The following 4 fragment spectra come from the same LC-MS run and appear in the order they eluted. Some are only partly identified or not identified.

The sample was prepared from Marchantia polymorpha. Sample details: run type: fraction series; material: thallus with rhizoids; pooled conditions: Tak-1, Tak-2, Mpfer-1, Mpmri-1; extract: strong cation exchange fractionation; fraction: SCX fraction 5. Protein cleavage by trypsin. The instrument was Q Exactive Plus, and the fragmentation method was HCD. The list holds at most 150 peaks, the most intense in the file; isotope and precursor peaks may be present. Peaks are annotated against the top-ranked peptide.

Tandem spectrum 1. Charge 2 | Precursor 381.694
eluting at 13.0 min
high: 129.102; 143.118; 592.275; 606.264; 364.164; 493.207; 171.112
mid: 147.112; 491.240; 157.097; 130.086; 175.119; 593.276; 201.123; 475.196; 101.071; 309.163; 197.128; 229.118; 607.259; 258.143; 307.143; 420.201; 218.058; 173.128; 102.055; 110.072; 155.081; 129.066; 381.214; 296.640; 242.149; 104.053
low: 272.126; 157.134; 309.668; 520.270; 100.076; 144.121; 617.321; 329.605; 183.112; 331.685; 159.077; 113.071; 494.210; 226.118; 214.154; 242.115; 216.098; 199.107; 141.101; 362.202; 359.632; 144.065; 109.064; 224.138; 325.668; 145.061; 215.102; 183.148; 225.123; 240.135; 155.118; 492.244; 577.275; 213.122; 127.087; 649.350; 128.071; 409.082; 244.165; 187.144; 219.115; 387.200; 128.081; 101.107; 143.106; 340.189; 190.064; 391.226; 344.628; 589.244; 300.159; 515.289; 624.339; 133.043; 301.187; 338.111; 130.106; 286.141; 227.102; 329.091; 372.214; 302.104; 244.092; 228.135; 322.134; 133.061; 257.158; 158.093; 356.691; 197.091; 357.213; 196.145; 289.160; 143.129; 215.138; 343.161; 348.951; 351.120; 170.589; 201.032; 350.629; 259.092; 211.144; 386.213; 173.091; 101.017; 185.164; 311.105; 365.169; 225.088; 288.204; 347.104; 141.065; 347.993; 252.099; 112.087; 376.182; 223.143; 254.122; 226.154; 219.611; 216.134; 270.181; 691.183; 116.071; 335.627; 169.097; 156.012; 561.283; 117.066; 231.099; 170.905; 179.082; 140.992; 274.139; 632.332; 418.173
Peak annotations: y1 at 147.112 | y2 at 307.143 | y3 at 364.164 | y4 at 493.207 | y5 at 592.275 | y5++ at 296.640 | b2 at 171.112 | b3 at 270.181 | y1-H2O at 129.102 | y1-NH3 at 130.086 | y4-H2O at 475.196 | a2 at 143.118 | VEG internal at 286.141 | EGC(+57.02)-H2O internal at 329.091 | EGC(+57.02) internal at 347.104 | Imm-K at 101.107 | Imm-E at 102.055 | Imm-C(cam) at 133.043 | y1-H2O isotope at 130.106 | a2 isotope at 144.121 | y3 isotope at 365.169 | y4 isotope at 494.210 | y5 isotope at 593.276
Leading candidate: GIVEGC(+57.02)K
Probability correct: 85%
Also possible: something else - 15%
Residues the ladder does not order: G1-I2

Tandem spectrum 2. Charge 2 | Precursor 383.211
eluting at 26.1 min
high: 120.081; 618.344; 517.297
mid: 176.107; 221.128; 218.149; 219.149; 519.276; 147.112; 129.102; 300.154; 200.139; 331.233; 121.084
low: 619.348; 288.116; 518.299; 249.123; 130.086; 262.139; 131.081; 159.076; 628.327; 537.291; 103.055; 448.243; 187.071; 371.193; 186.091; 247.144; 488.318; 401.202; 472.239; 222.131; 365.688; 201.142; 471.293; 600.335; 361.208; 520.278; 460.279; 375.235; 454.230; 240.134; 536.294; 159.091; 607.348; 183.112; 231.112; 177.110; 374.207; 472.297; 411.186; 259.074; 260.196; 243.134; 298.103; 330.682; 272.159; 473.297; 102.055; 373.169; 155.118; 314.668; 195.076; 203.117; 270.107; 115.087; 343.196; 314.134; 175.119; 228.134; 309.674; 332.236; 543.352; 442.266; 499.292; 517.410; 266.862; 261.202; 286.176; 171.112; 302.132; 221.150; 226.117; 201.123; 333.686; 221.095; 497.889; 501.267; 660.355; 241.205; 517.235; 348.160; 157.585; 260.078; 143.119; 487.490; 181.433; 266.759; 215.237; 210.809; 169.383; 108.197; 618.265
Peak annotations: y1 at 147.112 | y2 at 218.149 | y3 at 331.233 | y4 at 460.279 | y5 at 517.297 | y6 at 618.344 | y6++ at 309.674 | b2 at 249.123 | y1-H2O at 129.102 | y1-NH3 at 130.086 | y2-H2O at 200.139 | y2-NH3 at 201.123 | y4-H2O at 442.266 | y6-H2O at 600.335 | b2-H2O at 231.112 | a2 at 221.128 | precursor-H2O++ at 374.207 | TG-CO internal at 131.081 | TG internal at 159.076 | GE internal at 187.071 | EL internal at 243.134 | TGE-H2O internal at 270.107 | TGE internal at 288.116 | GEL internal at 300.154 | GELA internal at 371.193 | TGEL internal at 401.202 | Imm-E at 102.055 | Imm-F at 120.081 | Imm-F isotope at 121.084 | y2-H2O isotope at 201.142 | a2 isotope at 222.131 | y3 isotope at 332.236 | y5 isotope at 518.299 | y6 isotope at 619.348
Leading candidate: FTGELAK
Probability correct: 95%
Residues the ladder does not order: none

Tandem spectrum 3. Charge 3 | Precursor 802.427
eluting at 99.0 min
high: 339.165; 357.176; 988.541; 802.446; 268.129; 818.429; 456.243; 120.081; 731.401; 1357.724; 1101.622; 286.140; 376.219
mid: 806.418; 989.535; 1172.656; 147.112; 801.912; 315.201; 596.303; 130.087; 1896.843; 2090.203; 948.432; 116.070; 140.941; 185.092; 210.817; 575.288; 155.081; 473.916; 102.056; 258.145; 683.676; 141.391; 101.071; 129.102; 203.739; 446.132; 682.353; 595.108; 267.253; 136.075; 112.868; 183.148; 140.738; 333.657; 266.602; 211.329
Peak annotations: y1 at 147.112 | y3 at 376.219 | y7 at 731.401 | y8 at 818.429 | y10 at 988.541 | y11 at 1101.622 | y12 at 1172.656 | y14 at 1357.724 | b2 at 185.092 | b3 at 286.140 | b4 at 357.176 | b5 at 456.243 | y1-H2O at 129.102 | y1-NH3 at 130.087 | b3-H2O at 268.129 | b4-H2O at 339.165 | b7-H2O at 596.303 | a3 at 258.145 | Imm-Q at 101.071 | Imm-F at 120.081 | y10 isotope at 989.535
Leading candidate: (+42.01)-AATAVSASTFVGQALGLSGNALTQK
Probability correct: 99%
Residues the ladder does not order: A1-A2, S6-V11, G12-Q13, G16-L17, G19-L22, T23-Q24

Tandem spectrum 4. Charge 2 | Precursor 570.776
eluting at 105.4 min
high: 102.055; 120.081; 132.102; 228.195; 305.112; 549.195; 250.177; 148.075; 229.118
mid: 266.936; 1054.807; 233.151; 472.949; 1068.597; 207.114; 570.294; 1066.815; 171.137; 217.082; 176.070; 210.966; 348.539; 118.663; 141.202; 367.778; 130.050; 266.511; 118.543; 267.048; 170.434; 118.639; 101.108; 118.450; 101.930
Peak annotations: none
Leading candidate: no reliable match